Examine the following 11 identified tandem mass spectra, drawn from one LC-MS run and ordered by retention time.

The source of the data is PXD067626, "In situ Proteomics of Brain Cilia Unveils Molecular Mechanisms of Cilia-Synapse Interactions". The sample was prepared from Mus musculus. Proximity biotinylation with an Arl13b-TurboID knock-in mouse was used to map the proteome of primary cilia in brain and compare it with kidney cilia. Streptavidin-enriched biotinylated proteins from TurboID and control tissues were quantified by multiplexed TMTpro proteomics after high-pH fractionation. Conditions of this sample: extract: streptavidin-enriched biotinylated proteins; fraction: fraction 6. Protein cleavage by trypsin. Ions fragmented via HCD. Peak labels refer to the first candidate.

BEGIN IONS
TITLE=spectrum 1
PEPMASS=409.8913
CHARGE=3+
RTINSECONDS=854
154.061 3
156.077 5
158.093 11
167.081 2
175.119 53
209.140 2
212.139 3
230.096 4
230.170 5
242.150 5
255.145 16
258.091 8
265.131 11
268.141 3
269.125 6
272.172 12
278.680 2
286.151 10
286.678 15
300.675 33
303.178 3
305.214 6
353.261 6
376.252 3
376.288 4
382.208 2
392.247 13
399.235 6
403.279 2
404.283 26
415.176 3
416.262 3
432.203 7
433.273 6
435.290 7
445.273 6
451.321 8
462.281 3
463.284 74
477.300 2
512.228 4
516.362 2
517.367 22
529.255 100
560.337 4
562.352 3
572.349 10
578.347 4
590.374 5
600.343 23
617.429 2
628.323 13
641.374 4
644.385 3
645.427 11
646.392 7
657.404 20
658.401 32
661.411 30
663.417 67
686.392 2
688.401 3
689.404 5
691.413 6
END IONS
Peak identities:
mz,ion
158.093,y_1-NH3
175.119,y_1
230.096,internal PC(+57.02)-CO
255.145,y_2-NH3
258.091,internal PC(+57.02)
265.131,y_4^2
272.172,y_2
300.675,b_3^2
305.214,whole tag
392.247,b_1
415.176,y_3-NH3
432.203,y_3
435.290,a_2
445.273,b_2-H2O
463.284,b_2
512.228,y_4-NH3
529.255,y_4
572.349,a_3
600.343,b_3
628.323,y_5
Peptide: (+304.21)-SAHVPC(+57.02)PR - 0.99
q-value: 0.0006
Protein match: Acetyl-CoA carboxylase 1 (Acaca, Q5SWU9)
Organism: Mus musculus
Residues the ladder does not order: none

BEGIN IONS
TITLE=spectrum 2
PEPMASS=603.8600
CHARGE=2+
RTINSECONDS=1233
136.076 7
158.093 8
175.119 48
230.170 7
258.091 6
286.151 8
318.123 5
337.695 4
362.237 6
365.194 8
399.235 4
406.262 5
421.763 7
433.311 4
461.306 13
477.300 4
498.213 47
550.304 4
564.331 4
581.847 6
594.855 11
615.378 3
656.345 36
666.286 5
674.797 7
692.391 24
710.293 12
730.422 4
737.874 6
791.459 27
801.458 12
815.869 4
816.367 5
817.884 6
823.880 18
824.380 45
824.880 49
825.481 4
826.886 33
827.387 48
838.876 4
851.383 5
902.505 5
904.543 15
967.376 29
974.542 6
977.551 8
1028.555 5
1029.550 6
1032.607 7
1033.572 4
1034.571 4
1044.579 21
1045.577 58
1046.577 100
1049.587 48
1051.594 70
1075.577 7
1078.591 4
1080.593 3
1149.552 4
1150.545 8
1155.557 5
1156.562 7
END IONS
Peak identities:
mz,ion
158.093,y_1-NH3
175.119,y_1
286.151,y_2-NH3
399.235,y_3-NH3
406.262,b_1
477.300,b_2
564.331,b_3
594.855,parent-H2O^2
692.391,b_4
730.422,y_6
791.459,b_5
801.458,y_7
904.543,b_6
1032.607,b_7
Peptide: (+304.21)-TASQVLQR - 0.99
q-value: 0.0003
Protein match: Solute carrier family 25 member 3 (Slc25a3, Q8VEM8)
Organism: Mus musculus
Residues the ladder does not order: none

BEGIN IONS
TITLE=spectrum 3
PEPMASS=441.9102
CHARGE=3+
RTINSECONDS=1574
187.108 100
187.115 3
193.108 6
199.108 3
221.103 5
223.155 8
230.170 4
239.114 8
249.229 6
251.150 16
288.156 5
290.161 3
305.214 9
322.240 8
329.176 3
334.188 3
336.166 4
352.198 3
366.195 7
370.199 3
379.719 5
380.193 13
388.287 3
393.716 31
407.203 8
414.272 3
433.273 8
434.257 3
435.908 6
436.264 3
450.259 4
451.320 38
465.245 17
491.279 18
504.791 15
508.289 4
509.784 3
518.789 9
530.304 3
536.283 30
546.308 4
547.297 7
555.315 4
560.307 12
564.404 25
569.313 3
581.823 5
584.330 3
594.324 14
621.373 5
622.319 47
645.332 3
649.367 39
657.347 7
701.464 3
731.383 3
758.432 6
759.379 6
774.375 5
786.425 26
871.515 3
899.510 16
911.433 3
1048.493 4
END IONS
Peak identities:
mz,ion
187.108,y_2
199.108,internal TP
221.103,internal HT-H2O
223.155,internal IH-CO
239.114,internal HT
251.150,internal IH
288.156,y_3
305.214,whole tag
329.176,y_6-H2O^2
334.188,internal LHT-H2O
336.166,internal HTP
352.198,internal LHT
393.716,b_4^2
407.203,y_4-H2O
435.908,parent-H2O^3
450.259,b_5^2
465.245,b_1
508.289,a_2
509.784,b_6-H2O^2
518.789,b_6^2
536.283,b_2
560.307,b_7-H2O^2
569.313,b_7^2
621.373,a_3
649.367,b_3
657.347,y_6-H2O
758.432,a_4
786.425,b_4
871.515,a_5
899.510,b_5
Peptide: (+304.21)-C(+57.02)AIHLHTPA - 0.99
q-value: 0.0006
Protein match: Beta-adducin (Add2, Q9QYB8)
Organism: Mus musculus
Residues the ladder does not order: P8-A9

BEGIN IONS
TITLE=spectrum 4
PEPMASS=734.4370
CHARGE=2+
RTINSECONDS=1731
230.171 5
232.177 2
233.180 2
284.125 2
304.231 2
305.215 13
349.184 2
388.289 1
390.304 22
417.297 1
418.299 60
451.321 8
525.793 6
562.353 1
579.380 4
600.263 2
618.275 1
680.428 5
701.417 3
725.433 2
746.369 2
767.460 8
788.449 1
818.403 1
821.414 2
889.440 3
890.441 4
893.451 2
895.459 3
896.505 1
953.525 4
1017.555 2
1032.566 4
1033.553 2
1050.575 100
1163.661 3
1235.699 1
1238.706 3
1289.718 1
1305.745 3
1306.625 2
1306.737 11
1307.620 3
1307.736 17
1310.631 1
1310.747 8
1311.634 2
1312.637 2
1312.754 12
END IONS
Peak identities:
mz,ion
284.125,internal PGE
305.215,whole tag
390.304,a_1
418.299,b_1
451.321,y_1
525.793,y_7^2
562.353,y_2-NH3
579.380,y_2
600.263,internal PGESTQ
680.428,y_3
701.417,b_4
725.433,parent-H2O^2
767.460,y_4
788.449,b_5
896.505,y_5
953.525,y_6
1017.555,b_7
1032.566,y_7-H2O
1033.553,y_7-NH3
1050.575,y_7
Peptide: (+304.21)-IPGESTQK(+304.21) - 0.99
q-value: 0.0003
Protein match: Omega-amidase NIT2 (Nit2, Q9JHW2)
Organism: Mus musculus
Residues the ladder does not order: none

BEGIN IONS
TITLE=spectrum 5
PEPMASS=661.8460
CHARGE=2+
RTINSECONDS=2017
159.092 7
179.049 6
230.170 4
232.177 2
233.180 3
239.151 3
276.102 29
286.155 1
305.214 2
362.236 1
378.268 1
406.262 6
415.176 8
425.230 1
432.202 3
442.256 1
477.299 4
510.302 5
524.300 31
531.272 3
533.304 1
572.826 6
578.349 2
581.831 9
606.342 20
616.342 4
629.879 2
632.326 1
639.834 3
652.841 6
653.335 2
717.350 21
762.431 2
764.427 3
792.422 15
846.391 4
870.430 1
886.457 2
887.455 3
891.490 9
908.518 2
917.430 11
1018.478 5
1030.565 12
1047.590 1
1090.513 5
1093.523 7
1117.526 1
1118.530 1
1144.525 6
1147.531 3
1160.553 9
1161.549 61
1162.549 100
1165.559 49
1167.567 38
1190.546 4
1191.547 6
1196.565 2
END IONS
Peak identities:
mz,ion
159.092,imm W
179.049,y_1
276.102,y_2
305.214,whole tag
378.268,a_1
406.262,b_1
415.176,y_3-NH3
432.202,y_3
442.256,internal WVR
477.299,b_2
524.300,b_6^2
531.272,y_4
572.826,b_7^2
578.349,a_3
606.342,b_3
652.841,parent-H2O^2
653.335,parent-NH3^2
717.350,y_5
764.427,a_4
792.422,b_4
846.391,y_6
891.490,b_5
917.430,y_7
1030.565,b_6-NH3
1047.590,b_6
Peptide: (+304.21)-TAEWVRPC(+57.02) - 0.99
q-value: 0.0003
Protein match: E3 ubiquitin-protein ligase MARCHF5 (Marchf5, Q3KNM2)
Organism: Mus musculus
Residues the ladder does not order: none

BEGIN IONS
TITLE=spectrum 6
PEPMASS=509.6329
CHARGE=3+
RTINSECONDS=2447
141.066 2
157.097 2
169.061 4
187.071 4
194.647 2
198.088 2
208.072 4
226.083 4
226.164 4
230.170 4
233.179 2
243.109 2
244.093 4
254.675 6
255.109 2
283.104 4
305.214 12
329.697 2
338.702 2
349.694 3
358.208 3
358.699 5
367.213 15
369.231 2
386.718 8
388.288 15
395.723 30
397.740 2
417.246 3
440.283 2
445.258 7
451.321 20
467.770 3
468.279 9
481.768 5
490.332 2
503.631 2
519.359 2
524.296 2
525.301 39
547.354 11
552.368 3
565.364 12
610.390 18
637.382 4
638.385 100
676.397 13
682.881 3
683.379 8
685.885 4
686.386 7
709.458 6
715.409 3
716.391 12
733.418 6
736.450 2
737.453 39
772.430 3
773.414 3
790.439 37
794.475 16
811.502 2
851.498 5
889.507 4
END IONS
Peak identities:
mz,ion
141.066,internal GE(-18.01)-CO
157.097,internal VG
169.061,internal GE(-18.01)
208.072,internal GGE(-18.01)-H2O
226.083,internal GGE(-18.01)
226.164,y_1^2
254.675,y_2^2
283.104,internal GGE(-18.01)G
305.214,whole tag
329.697,y_4-H2O^2
338.702,y_4^2
358.208,y_5-H2O^2
358.699,y_5-NH3^2
367.213,y_5^2
386.718,y_6-H2O^2
395.723,y_6^2
440.283,a_1
445.258,y_7^2
451.321,y_1
468.279,b_1
490.332,y_2-H2O
503.631,parent-H2O^3
525.301,b_2
547.354,y_3-H2O
565.364,y_3
610.390,a_3
638.385,b_3
676.397,y_4
709.458,a_4
715.409,y_5-H2O
716.391,y_5-NH3
733.418,y_5
737.453,b_4
772.430,y_6-H2O
773.414,y_6-NH3
790.439,y_6
794.475,b_5
851.498,b_6
889.507,y_7
Peptide: (+304.21)-YGLVGGE(-18.01)GGK(+304.21) - 0.90
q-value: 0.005
Protein match: Tenascin-R (Tnr, Q8BYI9)
Organism: Mus musculus
Residues the ladder does not order: none

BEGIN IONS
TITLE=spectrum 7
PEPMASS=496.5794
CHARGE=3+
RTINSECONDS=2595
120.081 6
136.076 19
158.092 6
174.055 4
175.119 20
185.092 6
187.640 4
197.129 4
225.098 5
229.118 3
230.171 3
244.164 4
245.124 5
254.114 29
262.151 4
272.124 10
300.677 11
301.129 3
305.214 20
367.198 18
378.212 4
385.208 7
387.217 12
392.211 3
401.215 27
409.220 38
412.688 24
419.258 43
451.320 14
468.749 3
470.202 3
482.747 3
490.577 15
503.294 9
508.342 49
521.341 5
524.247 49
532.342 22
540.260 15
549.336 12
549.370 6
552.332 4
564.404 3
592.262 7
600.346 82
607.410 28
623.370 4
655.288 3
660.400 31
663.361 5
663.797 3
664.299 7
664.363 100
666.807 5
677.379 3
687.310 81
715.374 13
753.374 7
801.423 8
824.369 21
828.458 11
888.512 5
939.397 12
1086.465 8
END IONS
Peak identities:
mz,ion
120.081,imm F
136.076,imm Y
158.092,y_1-NH3
175.119,y_1
245.124,y_2-NH3
254.114,y_4-NH3^2
262.151,y_2
301.129,internal HY
305.214,whole tag
392.211,b_4-H2O^2
401.215,b_4^2
409.220,y_3
412.688,y_6^2
470.202,y_7^2
482.747,b_5^2
490.577,parent-H2O^3
521.341,a_2
524.247,y_4
540.260,b_6^2
549.336,b_2
664.363,b_3
687.310,y_5
801.423,b_4
824.369,y_6
939.397,y_7
1086.465,y_8
Peptide: (+304.21)-PFDHYDFSR - 0.99
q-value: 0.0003
Protein match: Calmodulin-regulated spectrin-associated protein 2 (Camsap2, Q8C1B1)
Organism: Mus musculus
Residues the ladder does not order: none

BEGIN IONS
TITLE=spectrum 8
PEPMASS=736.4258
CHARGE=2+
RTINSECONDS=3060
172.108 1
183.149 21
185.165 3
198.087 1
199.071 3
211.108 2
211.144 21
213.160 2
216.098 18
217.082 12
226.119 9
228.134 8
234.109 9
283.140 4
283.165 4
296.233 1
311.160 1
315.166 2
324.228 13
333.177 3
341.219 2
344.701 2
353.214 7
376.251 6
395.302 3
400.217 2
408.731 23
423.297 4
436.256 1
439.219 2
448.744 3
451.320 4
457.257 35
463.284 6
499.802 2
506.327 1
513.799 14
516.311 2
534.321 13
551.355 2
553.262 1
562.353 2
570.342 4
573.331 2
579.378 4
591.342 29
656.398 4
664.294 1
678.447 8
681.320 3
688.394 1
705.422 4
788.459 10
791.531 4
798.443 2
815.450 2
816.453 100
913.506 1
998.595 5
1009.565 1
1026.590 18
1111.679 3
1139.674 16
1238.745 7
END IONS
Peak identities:
mz,ion
183.149,internal PL-CO
185.165,internal LV-CO
211.144,internal PL
213.160,internal LV
216.098,y_2-H2O
217.082,y_2-NH3
226.119,internal PQ
228.134,internal VQ
234.109,y_2
283.140,internal GPQ
315.166,y_3-H2O
324.228,internal PLL
333.177,y_3
341.219,internal LVQ
376.251,b_1
423.297,internal PLLV
436.256,internal PQPL
463.284,b_2
506.327,a_3
516.311,b_3-H2O
534.321,b_3
551.355,internal PLLVQ
573.331,b_4-H2O
591.342,b_4
656.398,y_6
688.394,b_5
788.459,a_6
798.443,b_6-H2O
816.453,b_6
913.506,b_7
998.595,a_8
1009.565,y_10
1026.590,b_8
1111.679,a_9
1139.674,b_9
1238.745,b_10
Peptide: (+304.21)-ASAGPQPLLVQS - 0.99
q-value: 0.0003
Protein match: Talin-1 (Tln1, P26039)
Organism: Mus musculus
Residues the ladder does not order: Q11-S12

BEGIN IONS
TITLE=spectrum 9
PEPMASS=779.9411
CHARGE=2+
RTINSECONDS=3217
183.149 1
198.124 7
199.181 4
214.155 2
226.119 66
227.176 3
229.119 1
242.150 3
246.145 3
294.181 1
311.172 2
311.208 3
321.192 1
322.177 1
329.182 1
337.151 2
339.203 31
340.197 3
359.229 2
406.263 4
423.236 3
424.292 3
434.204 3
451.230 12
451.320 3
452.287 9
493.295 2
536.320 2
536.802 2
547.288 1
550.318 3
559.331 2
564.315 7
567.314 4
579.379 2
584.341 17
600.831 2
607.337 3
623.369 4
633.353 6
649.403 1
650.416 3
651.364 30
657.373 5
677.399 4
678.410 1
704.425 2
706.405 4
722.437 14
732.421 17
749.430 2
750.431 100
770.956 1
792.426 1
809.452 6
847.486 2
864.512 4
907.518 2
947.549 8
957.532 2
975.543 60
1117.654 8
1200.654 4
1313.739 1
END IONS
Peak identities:
mz,ion
198.124,internal PQ-CO
199.181,internal LL-CO
214.155,internal QL-CO
226.119,internal PQ
227.176,internal LL
229.119,y_2-NH3
242.150,internal QL
246.145,y_2
339.203,internal PQL
359.229,y_3
406.263,b_1
451.230,internal PQPQ
452.287,internal PQLL
493.295,b_2
550.318,b_3
564.315,internal PQPQL
567.314,y_5-NH3
584.341,y_5
623.369,a_4
633.353,b_4-H2O
651.364,b_4
677.399,internal PQPQLL
722.437,a_5
732.421,b_5-H2O
750.431,b_5
792.426,y_7-NH3
809.452,y_7
847.486,b_6
947.549,a_7
957.532,b_7-H2O
975.543,b_7
1200.654,b_9
1313.739,b_10
Peptide: (+304.21)-TSGTVPQPQLLN - 0.99
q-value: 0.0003
Protein match: Probable leucine--tRNA ligase, mitochondrial (Lars2, Q8VDC0)
Organism: Mus musculus
Residues the ladder does not order: P8-Q9, L11-N12

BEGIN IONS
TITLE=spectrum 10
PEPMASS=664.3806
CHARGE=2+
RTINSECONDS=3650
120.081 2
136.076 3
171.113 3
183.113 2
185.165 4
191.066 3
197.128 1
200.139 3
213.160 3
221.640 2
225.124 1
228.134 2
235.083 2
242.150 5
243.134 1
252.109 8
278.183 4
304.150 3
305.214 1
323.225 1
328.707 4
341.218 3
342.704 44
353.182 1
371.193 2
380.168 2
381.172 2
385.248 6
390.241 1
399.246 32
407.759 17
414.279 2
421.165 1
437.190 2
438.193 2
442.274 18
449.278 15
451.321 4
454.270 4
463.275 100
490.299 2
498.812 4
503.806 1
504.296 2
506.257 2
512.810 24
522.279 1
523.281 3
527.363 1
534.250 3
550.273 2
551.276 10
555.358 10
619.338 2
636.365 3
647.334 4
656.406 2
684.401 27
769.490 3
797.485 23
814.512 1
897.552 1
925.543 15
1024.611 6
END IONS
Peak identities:
mz,ion
171.113,internal LG
185.165,internal VL-CO
191.066,y_2
200.139,internal QV-CO
213.160,internal VL
225.124,internal IE-H2O
228.134,internal QV
242.150,internal IQ
243.134,internal IE
304.150,y_3
305.214,whole tag
341.218,internal IQV
353.182,internal EIQ-H2O
371.193,internal EIQ
390.241,b_4-H2O^2
399.246,b_4^2
414.279,a_1
442.274,b_1
454.270,b_5-H2O^2
463.275,b_5^2
503.806,b_6-H2O^2
504.296,b_6-NH3^2
512.810,b_6^2
527.363,a_2
555.358,b_2
656.406,a_3
684.401,b_3
769.490,a_4
797.485,b_4
897.552,a_5
925.543,b_5
1024.611,b_6
Peptide: (+304.21)-HIEIQVLGD - 0.99
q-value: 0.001
Protein match: Propionyl-CoA carboxylase alpha chain, mitochondrial (Pcca, Q91ZA3)
Organism: Mus musculus
Residues the ladder does not order: G8-D9

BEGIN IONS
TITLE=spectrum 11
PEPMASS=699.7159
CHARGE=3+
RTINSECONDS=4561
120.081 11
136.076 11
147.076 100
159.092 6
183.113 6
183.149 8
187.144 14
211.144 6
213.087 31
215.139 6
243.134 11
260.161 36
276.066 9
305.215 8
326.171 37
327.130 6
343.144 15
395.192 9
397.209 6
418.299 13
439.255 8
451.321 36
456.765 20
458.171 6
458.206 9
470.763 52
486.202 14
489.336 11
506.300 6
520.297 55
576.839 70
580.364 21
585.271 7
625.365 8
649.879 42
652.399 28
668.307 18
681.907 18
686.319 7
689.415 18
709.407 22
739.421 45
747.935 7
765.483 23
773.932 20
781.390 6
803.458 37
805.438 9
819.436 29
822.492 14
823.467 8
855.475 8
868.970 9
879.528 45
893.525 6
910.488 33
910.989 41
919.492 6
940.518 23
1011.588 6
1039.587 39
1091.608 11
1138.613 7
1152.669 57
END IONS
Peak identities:
mz,ion
147.076,y_1
183.149,internal LP-CO
187.144,internal TL-CO
211.144,internal LP
215.139,internal TL
243.134,y_2-NH3
260.161,y_2
276.066,internal DC(+57.02)
305.215,whole tag
326.171,internal PLD
418.299,b_1
439.255,internal LPLD
470.763,b_6^2
486.202,internal PLDC(+57.02)
520.297,b_7^2
576.839,b_8^2
585.271,internal PLDC(+57.02)V
625.365,b_9^2
681.907,b_10^2
686.319,internal PLDC(+57.02)VT
689.415,b_4
739.421,b_11^2
803.458,b_5
819.436,b_12^2
868.970,b_13^2
910.488,b_14-H2O^2
910.989,b_14-NH3^2
919.492,b_14^2
940.518,b_6
1011.588,a_7
1039.587,b_7
1152.669,b_8
Peptide: (+304.21)-IGVDNHVLPLDC(+57.02)VTLQ - 0.99
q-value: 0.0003
Protein match: Glycogen debranching enzyme (Agl, F8VPN4)
Organism: Mus musculus
Residues the ladder does not order: G2-D4